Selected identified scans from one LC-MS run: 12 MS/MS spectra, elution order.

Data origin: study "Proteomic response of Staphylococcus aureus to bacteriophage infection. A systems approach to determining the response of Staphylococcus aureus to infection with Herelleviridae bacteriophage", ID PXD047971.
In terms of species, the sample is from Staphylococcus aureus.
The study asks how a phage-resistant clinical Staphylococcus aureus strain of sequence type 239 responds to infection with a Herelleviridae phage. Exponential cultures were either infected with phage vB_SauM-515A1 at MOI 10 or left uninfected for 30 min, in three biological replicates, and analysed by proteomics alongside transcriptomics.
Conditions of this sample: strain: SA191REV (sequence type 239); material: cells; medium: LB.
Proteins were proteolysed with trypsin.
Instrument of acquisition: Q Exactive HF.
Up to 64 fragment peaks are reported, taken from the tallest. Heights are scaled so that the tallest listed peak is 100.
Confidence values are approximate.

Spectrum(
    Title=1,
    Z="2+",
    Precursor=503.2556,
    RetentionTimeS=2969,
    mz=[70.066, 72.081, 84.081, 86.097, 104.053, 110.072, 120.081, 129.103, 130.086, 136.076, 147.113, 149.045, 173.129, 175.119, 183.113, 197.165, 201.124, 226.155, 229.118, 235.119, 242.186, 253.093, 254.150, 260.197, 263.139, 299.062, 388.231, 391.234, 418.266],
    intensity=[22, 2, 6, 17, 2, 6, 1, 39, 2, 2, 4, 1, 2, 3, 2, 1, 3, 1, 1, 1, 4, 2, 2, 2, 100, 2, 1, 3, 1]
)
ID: LDNNMSALK
Chance of being right: 0.90
Molecular formula: C41H72N12O15S
Calculated mass: 1004.4961 Da
Share of listed intensity explained: 34%
Cleavages seen: 4 of 8
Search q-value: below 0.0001
Ion assignments: 129.103 = y1-H2O | 86.097 = imm(L/I) | 84.081 = imm(K-NH3) | 242.186 = y2-H2O | 147.113 = y1 | 201.124 = a2 | 130.086 = y1-NH3 | 260.197 = y2 | 104.053 = imm(M) | 418.266 = y4 | 229.118 = b2

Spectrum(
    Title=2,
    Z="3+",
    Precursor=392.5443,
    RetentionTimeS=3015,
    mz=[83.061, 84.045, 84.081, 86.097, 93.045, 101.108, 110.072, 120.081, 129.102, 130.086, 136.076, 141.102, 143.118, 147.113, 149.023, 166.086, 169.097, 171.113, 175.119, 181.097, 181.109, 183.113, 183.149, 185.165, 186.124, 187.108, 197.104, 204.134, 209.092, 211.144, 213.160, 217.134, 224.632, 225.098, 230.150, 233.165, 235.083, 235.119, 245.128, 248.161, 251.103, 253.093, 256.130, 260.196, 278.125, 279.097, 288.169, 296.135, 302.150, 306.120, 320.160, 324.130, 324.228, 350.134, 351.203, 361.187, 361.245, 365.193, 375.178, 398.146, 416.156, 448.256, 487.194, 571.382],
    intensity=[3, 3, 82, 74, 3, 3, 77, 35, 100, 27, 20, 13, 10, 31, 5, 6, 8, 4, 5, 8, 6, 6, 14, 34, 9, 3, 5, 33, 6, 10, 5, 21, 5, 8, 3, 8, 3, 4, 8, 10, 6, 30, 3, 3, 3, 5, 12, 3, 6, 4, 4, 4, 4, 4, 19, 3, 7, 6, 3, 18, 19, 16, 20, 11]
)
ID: HDYALKPFGK
Chance of being right: 0.99
Molecular formula: C56H82N14O14
Calculated mass: 1174.6135 Da
Share of listed intensity explained: 73%
Cleavages seen: 7 of 9
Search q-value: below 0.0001
Protein's organism: Staphylococcus aureus
Ion assignments: 129.102 = y1-H2O | 84.081 = imm(K-NH3) | 110.072 = imm(H) | 86.097 = imm(L/I) | 120.081 = imm(F) | 204.134 = y2 | 147.113 = y1 | 253.093 = b2 | 130.086 = y1-NH3 | 217.134 = int. PF-CO | 487.194 = b4 | 136.076 = imm(Y) | 416.156 = b3 | 351.203 = y3 | 398.146 = b3-H2O | 448.256 = y4 | 186.124 = y2-H2O | 225.098 = a2 | 245.128 = int. PF | 251.103 = int. DY-CO | 302.150 = int. PFG | 224.632 = y4^2 | 279.097 = int. DY | 350.134 = int. DYA | 101.108 = imm(K) | 187.108 = y2-NH3 | 235.083 = b2-H2O

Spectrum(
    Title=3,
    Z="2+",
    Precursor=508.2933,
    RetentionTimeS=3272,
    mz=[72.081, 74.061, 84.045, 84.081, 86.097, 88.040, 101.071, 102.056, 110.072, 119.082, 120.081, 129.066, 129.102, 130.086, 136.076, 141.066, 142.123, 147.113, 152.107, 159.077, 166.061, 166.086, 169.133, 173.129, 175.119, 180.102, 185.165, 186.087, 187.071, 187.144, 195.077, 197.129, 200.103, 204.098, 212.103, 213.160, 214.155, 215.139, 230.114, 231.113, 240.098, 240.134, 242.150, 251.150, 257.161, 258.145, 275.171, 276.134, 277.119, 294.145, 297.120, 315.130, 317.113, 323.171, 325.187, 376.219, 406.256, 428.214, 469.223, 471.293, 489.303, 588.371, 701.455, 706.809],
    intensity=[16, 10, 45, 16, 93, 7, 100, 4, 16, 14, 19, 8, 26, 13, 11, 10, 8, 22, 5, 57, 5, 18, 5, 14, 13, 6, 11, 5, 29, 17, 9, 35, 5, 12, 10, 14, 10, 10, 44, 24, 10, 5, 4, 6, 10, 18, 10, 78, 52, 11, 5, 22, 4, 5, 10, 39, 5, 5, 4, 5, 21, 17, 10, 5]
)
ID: DAQLVITQK
Chance of being right: 0.99
Molecular formula: C44H78N12O15
Calculated mass: 1014.5710 Da
Share of listed intensity explained: 52%
Cleavages seen: 7 of 8
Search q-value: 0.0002
Protein's organism: Staphylococcus aureus
Ion assignments: 101.071 = imm(Q) | 86.097 = imm(L/I) | 159.077 = a2 | 84.045 = imm(Q-NH3) | 376.219 = y3 | 187.071 = b2 | 129.102 = y1-H2O | 315.130 = b3 | 147.113 = y1 | 489.303 = y4 | 258.145 = y2-NH3 | 588.371 = y5 | 84.081 = imm(K-NH3) | 72.081 = imm(V) | 130.086 = y1-NH3 | 275.171 = y2 | 74.061 = imm(T) | 257.161 = y2-H2O | 701.455 = y6 | 88.040 = a1 | 406.256 = y7-H2O^2 | 428.214 = b4 | 471.293 = y4-H2O | 297.120 = b3-H2O

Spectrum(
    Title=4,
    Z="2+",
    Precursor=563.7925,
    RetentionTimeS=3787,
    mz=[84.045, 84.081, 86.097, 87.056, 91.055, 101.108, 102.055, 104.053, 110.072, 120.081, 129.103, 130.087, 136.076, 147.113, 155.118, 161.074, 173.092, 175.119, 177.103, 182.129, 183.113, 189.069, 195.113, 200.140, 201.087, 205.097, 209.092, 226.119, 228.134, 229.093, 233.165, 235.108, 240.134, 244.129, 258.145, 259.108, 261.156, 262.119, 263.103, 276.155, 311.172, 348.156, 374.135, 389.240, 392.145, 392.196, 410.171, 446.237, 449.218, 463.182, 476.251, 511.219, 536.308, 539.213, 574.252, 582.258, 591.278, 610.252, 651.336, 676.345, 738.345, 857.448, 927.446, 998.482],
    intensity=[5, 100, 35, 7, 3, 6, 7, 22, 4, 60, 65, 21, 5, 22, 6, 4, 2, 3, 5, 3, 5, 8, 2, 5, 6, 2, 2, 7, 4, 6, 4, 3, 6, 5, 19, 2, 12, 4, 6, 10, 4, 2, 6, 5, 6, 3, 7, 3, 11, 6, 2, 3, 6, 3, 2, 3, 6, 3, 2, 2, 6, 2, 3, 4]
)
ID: KAEFDFIEK
Chance of being right: 0.99
Molecular formula: C53H79N11O16
Calculated mass: 1125.5706 Da
Share of listed intensity explained: 72%
Cleavages seen: 7 of 8
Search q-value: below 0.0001
Protein's organism: Staphylococcus aureus
Ion assignments: 84.081 = imm(K-NH3) | 129.103 = y1-H2O | 120.081 = imm(F) | 86.097 = imm(L/I) | 147.113 = y1 | 130.087 = y1-NH3 | 258.145 = y2-H2O | 276.155 = y2 | 102.055 = imm(E) | 410.171 = int. FDF | 463.182 = int. AEFD | 374.135 = int. EFD-H2O | 738.345 = b6 | 392.145 = int. EFD | 536.308 = y4 | 101.108 = a1 | 591.278 = b5 | 389.240 = y3 | 84.045 = imm(E-H2O) | 200.140 = b2 | 183.113 = b2-NH3 | 311.172 = b3-H2O | 998.482 = y8 | 539.213 = int. EFDF | 927.446 = y7 | 182.129 = b2-H2O | 574.252 = b5-NH3 | 348.156 = int. AEF | 476.251 = b4 | 651.336 = y5

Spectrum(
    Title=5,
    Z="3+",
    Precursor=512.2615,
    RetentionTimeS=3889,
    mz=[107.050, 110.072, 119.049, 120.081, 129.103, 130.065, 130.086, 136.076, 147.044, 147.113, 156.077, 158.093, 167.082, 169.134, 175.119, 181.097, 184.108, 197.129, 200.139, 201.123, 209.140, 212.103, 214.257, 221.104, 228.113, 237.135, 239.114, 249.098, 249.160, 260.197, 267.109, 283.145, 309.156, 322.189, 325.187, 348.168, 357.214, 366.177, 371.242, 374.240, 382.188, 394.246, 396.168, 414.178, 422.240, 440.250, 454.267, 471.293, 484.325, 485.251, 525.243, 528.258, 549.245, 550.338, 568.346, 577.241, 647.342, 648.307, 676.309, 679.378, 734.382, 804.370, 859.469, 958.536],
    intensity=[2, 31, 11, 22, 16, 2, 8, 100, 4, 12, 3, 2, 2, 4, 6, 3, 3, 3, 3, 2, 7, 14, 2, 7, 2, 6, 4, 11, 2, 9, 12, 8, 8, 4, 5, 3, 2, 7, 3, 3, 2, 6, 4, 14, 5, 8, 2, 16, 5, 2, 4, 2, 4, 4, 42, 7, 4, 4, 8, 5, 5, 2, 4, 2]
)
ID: YFEHVYQPPNLK
Chance of being right: 0.99
Molecular formula: C74H103N17O19
Calculated mass: 1533.7616 Da
Share of listed intensity explained: 78%
Cleavages seen: 7 of 11
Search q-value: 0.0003
Protein's organism: Staphylococcus aureus
Ion assignments: 136.076 = imm(Y) | 568.346 = y5 | 110.072 = imm(H) | 120.081 = imm(F) | 471.293 = y4 | 129.103 = y1-H2O | 414.178 = int. FEH | 212.103 = int. PN | 147.113 = y1 | 267.109 = int. EH | 249.098 = int. EH-H2O | 260.197 = y2 | 283.145 = a2 | 130.086 = y1-NH3 | 309.156 = int. PPN | 676.309 = b5 | 577.241 = b4 | 366.177 = int. EHV | 209.140 = int. HV-CO | 237.135 = int. HV | 422.240 = int. PPNL | 679.378 = y6-NH3 | 325.187 = int. PNL | 239.114 = int. EH-CO | 549.245 = a4 | 396.168 = int. FEH-H2O | 859.469 = y7 | 374.240 = y3 | 348.168 = int. EHV-H2O | 184.108 = int. PN-CO | 357.214 = y3-NH3 | 454.267 = y4-NH3 | 958.536 = y8 | 528.258 = int. HVYQ

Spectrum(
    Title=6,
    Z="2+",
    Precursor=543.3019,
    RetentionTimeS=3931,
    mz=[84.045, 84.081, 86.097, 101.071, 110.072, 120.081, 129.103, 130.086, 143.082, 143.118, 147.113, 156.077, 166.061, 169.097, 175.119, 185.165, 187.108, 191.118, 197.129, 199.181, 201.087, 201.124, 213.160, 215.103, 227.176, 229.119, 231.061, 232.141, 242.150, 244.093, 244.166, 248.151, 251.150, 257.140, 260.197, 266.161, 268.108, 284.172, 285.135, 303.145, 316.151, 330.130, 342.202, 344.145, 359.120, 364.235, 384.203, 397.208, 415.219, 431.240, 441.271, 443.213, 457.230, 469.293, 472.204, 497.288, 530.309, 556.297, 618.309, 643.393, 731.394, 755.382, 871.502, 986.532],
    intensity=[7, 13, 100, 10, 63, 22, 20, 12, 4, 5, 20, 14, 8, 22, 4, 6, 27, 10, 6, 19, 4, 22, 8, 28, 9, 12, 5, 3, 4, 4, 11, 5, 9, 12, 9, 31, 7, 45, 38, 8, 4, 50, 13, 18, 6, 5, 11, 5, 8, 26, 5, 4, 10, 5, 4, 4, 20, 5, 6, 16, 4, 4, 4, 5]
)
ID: VDDIIVFHK
Chance of being right: 0.99
Molecular formula: C51H80N12O14
Calculated mass: 1084.5917 Da
Share of listed intensity explained: 78%
Cleavages seen: 8 of 8
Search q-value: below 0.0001
Protein's organism: Staphylococcus aureus
Ion assignments: 86.097 = imm(L/I) | 110.072 = imm(H) | 330.130 = b3 | 284.172 = y2 | 285.135 = int. FH | 266.161 = y2-H2O | 215.103 = b2 | 187.108 = a2 | 431.240 = y3 | 201.124 = int. DI-CO | 120.081 = imm(F) | 129.103 = y1-H2O | 530.309 = y4 | 147.113 = y1 | 199.181 = int. II-CO | 344.145 = int. DDI | 643.393 = y5 | 342.202 = int. DII | 84.081 = imm(K-NH3) | 229.119 = int. DI | 257.140 = int. FH-CO | 130.086 = y1-NH3 | 384.203 = int. VFH | 457.230 = int. DDII | 227.176 = int. II | 213.160 = int. IV | 415.219 = a4 | 185.165 = int. IV-CO | 231.061 = int. DD | 441.271 = int. DIIV | 986.532 = y8 | 556.297 = b5 | 443.213 = b4 | 497.288 = int. IVFH | 871.502 = y7

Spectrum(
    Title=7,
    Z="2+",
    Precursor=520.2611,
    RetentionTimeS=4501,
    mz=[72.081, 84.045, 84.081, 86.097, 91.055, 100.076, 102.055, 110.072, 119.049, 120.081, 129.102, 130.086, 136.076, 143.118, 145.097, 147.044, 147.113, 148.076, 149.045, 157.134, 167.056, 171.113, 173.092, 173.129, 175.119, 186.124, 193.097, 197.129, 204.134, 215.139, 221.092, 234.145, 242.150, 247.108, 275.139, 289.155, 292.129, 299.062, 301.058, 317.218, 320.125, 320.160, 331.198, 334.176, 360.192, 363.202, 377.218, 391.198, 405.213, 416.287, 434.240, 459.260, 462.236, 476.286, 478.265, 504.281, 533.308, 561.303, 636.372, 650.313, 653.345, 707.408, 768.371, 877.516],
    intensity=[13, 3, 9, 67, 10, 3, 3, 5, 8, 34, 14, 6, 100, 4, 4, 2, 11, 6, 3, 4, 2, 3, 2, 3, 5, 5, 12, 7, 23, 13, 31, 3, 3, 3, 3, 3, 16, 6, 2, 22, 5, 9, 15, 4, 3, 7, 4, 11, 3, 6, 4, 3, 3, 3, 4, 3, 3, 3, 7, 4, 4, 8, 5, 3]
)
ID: ELFGDFPSK
Chance of being right: 0.90
Molecular formula: C49H70N10O15
Calculated mass: 1038.5022 Da
Share of listed intensity explained: 32%
Cleavages seen: 5 of 8
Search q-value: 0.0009
Ion assignments: 86.097 = imm(L/I) | 120.081 = imm(F) | 331.198 = y3 | 129.102 = y1-H2O | 215.139 = a2 | 147.113 = y1 | 84.081 = imm(K-NH3) | 130.086 = y1-NH3 | 320.125 = int. FGD | 478.265 = y4 | 650.313 = y6 | 84.045 = imm(E-H2O) | 234.145 = y2 | 102.055 = a1
Likely interfering peptide: YGLAGYVIGK/2 at m/z 520.79, with 204.134 = y2 | 221.092 = b2 | 317.218 = y3 | 334.176 = b3 | 405.213 = b4 | 416.287 = y4 | 462.236 = b5 | 636.372 = y6 | 707.408 = y7 | 877.516 = y9

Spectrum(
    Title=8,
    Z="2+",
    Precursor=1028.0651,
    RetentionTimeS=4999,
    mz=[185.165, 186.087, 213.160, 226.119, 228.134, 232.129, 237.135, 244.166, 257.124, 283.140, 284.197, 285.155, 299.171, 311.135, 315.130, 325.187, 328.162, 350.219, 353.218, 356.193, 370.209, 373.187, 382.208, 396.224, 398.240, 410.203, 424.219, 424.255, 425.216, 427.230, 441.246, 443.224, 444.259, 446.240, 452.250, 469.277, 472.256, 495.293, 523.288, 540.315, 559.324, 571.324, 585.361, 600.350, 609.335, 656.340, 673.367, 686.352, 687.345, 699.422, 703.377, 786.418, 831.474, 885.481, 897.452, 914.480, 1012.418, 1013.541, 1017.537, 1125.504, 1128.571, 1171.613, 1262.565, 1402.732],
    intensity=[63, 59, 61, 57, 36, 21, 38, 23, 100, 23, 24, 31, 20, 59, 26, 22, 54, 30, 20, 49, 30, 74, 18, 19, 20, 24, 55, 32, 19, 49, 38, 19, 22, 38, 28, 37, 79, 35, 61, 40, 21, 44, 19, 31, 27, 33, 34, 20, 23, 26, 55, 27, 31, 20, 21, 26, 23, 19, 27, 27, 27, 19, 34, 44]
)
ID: IVANAAISAVQGEKPQFVVN
Chance of being right: 0.99
Molecular formula: C92H151N25O28
Calculated mass: 2054.1160 Da
Share of listed intensity explained: 49%
Cleavages seen: 10 of 19
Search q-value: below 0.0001
Protein's organism: Staphylococcus aureus
Ion assignments: 257.124 = int. ANA | 472.256 = int. PQFV | 373.187 = int. PQF | 185.165 = a2 | 213.160 = b2 | 523.288 = b6-NH3 | 703.377 = y6 | 328.162 = int. ANAA | 356.193 = int. VANA | 571.324 = int. PQFVV | 1402.732 = y13 | 540.315 = b6 | 469.277 = b5 | 285.155 = int. VAN | 831.474 = y7 | 370.209 = int. NAAI | 452.250 = b5-NH3 | 1128.571 = y10-NH3 | 1017.537 = y9 | 315.130 = int. QGE | 284.197 = b3 | 232.129 = y2 | 398.240 = b4 | 299.171 = int. AVQ | 686.352 = y6-NH3 | 443.224 = int. QGEK

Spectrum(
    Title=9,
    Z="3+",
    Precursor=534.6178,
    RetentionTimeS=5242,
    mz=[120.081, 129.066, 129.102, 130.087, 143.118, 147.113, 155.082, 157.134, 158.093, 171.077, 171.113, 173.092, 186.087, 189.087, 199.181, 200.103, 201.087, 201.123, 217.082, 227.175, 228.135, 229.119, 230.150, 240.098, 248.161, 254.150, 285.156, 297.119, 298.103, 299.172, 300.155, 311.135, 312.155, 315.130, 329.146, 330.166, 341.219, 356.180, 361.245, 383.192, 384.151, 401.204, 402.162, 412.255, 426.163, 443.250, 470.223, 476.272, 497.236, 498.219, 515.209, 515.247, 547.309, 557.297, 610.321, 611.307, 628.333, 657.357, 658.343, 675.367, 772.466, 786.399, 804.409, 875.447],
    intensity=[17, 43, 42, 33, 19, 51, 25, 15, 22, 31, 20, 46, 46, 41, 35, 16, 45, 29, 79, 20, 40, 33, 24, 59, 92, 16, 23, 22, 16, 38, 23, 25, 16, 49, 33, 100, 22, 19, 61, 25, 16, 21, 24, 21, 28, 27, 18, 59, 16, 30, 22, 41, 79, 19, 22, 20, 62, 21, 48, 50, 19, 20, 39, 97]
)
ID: TDLINAVAEQADLTK
Chance of being right: 0.99
Molecular formula: C68H116N18O26
Calculated mass: 1600.8308 Da
Share of listed intensity explained: 77%
Cleavages seen: 13 of 14
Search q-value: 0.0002
Protein's organism: Staphylococcus aureus
Ion assignments: 330.166 = b3 | 875.447 = y8 | 248.161 = y2 | 217.082 = b2 | 547.309 = y5 | 628.333 = b6 | 361.245 = y3 | 476.272 = y4 | 147.113 = y1 | 675.367 = y6 | 315.130 = int. QAD | 658.343 = y6-NH3 | 186.087 = int. NA | 173.092 = int. AE-CO | 201.087 = int. AE | 129.102 = y1-H2O | 189.087 = a2 | 228.135 = int. IN | 804.409 = y7 | 299.172 = int. INA | 199.181 = int. LI-CO | 130.087 = y1-NH3 | 329.146 = int. AEQ | 229.119 = int. DL | 201.123 = int. DL-CO | 443.250 = b4 | 311.135 = int. AEQ-H2O | 230.150 = y2-H2O | 285.156 = int. NAV | 300.155 = int. VAE | 341.219 = int. LIN | 610.321 = b6-H2O | 158.093 = int. NA-CO | 401.204 = int. ADLT | 412.255 = int. LINA | 657.357 = y6-H2O | 171.113 = int. AV | 611.307 = b6-NH3 | 786.399 = y7-H2O | 227.175 = int. LI | 143.118 = int. AV-CO | 557.297 = b5 | 312.155 = b3-H2O | 200.103 = int. QA

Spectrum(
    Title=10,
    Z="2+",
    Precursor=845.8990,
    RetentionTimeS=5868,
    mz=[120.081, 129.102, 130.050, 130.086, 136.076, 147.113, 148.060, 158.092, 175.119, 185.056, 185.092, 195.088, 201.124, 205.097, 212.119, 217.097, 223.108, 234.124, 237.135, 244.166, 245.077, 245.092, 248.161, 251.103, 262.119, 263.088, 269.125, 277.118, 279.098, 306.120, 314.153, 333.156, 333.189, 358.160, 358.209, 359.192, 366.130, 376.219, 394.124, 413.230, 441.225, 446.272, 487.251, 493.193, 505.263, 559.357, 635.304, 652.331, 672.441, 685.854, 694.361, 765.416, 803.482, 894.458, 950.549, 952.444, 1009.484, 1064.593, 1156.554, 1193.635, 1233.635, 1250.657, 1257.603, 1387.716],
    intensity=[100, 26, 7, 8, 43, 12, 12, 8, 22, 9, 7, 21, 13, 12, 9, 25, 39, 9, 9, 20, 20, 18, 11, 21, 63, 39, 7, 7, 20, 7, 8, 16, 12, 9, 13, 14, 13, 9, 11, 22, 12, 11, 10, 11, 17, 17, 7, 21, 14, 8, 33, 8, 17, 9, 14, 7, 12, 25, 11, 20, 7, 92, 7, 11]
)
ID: FNATTFDELFEQTK
Chance of being right: 0.99
Molecular formula: C77H111N17O26
Calculated mass: 1689.7886 Da
Share of listed intensity explained: 37%
Cleavages seen: 12 of 13
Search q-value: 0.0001
Ion assignments: 120.081 = imm(F) | 262.119 = b2 | 129.102 = y1-H2O | 652.331 = y5 | 245.092 = b2-NH3 | 505.263 = y4 | 333.156 = b3 | 359.192 = y3-NH3 | 358.209 = y3-H2O | 147.113 = y1 | 1009.484 = y8 | 493.193 = int. TFDE | 248.161 = y2 | 1156.554 = y9 | 487.251 = y4-H2O | 894.458 = y7 | 234.124 = a2 | 376.219 = y3 | 358.160 = int. DEL | 130.086 = y1-NH3 | 765.416 = y6 | 635.304 = y5-NH3 | 1257.603 = y10
Likely interfering peptide: FGVHGENFMILLASR/2 at m/z 845.94, with 175.119 = y1 | 205.097 = b2 | 333.189 = y3 | 441.225 = b4 | 446.272 = y4 | 559.357 = y5 | 672.441 = y6 | 803.482 = y7 | 950.549 = y8 | 1064.593 = y9 | 1193.635 = y10 | 1250.657 = y11 | 1387.716 = y12

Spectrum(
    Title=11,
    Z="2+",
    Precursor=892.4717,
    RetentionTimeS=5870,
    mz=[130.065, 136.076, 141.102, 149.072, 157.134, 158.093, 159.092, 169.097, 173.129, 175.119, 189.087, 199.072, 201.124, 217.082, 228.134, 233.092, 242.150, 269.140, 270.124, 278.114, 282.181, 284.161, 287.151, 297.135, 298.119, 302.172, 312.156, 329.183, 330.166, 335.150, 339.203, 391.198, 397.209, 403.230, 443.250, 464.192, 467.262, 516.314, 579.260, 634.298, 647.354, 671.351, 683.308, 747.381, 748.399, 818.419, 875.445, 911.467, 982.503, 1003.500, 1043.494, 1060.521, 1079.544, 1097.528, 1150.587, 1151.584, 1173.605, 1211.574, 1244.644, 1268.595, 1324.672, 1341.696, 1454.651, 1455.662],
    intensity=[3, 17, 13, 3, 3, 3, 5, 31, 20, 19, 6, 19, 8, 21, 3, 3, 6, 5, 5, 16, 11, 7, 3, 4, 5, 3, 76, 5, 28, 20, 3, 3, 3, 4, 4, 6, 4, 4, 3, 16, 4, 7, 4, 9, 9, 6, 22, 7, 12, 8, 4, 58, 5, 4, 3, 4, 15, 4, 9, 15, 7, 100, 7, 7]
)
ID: DTLLPAIGQGALGIEC[Carbamidomethyl]R
Chance of being right: 0.99
Molecular formula: C76H130N22O25S
Calculated mass: 1782.9298 Da
Share of listed intensity explained: 71%
Cleavages seen: 14 of 16
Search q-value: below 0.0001
Protein's organism: Staphylococcus aureus
Ion assignments: 1341.696 = y13 | 312.156 = b3-H2O | 1060.521 = y10 | 169.097 = int. PA | 330.166 = b3 | 875.445 = y8 | 217.082 = b2 | 335.150 = y2 | 199.072 = b2-H2O | 175.119 = y1 | 634.298 = y5 | 1173.605 = y11 | 141.102 = int. PA-CO | 282.181 = int. LPA | 747.381 = y6 | 1244.644 = y12 | 1003.500 = y9 | 1324.672 = y13-NH3 | 671.351 = y13^2 | 242.150 = int. AIG | 818.419 = y7 | 464.192 = y3 | 189.087 = a2 | 443.250 = b4 | 1043.494 = y10-NH3 | 467.262 = int. PAIGQ | 339.203 = int. PAIG | 158.093 = y1-NH3 | 302.172 = a3
Likely interfering peptide: SLQWGNDAYTMILDR/2 at m/z 891.92, with 201.124 = b2 | 329.183 = b3 | 403.230 = y3 | 516.314 = y4 | 647.354 = y5 | 748.399 = y6 | 911.467 = y7 | 982.503 = y8 | 1097.528 = y9 | 1211.574 = y10 | 1268.595 = y11

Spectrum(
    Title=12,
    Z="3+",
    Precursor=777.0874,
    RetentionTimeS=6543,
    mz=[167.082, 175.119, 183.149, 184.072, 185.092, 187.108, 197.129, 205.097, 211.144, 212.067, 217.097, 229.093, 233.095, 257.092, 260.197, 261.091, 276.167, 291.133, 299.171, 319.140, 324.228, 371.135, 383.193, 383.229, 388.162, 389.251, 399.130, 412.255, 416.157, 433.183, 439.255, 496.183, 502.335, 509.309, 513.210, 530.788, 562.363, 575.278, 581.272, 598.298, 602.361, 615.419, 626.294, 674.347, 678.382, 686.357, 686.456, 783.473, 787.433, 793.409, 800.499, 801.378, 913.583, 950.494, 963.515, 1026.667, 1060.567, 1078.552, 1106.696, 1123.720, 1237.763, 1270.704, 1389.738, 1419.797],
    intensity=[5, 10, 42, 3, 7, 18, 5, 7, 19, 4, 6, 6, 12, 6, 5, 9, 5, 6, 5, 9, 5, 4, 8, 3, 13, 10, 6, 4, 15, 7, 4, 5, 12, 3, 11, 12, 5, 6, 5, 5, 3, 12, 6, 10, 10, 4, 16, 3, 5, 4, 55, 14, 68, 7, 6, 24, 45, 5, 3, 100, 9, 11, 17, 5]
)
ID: EMLPILDKPTIQYIVEEAAR
Chance of being right: 0.90
Molecular formula: C105H173N25O32S
Calculated mass: 2328.2399 Da
Share of listed intensity explained: 10%
Cleavages seen: 8 of 19
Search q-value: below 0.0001
Protein's organism: Staphylococcus aureus
Ion assignments: 1389.738 = y12 | 233.095 = a2 | 175.119 = y1 | 674.347 = y6 | 261.091 = b2 | 950.494 = y8 | 575.278 = y5 | 787.433 = y7 | 1078.552 = y9